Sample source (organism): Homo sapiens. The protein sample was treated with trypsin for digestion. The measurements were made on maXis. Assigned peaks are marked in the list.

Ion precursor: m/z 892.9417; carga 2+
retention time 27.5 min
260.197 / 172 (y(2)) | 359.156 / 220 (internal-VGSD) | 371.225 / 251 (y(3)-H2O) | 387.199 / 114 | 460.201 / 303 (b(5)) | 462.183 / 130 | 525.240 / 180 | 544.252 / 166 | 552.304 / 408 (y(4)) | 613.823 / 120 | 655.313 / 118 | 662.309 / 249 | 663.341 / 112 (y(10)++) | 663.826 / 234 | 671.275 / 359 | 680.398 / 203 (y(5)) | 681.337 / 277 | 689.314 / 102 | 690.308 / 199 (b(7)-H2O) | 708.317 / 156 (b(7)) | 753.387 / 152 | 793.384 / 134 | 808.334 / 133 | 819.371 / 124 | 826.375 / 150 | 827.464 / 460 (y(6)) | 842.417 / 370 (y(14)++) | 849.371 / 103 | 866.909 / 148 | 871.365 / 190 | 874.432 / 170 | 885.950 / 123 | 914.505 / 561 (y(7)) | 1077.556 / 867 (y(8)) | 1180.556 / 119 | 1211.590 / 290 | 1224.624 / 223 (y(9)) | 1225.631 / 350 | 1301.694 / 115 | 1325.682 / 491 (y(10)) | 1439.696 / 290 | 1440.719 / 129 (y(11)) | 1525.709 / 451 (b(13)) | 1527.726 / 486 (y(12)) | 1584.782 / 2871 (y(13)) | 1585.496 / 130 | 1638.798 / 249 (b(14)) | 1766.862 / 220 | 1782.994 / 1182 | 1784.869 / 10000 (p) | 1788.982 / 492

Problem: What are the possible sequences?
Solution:
* TVGSDTFYSFKYEIK	secure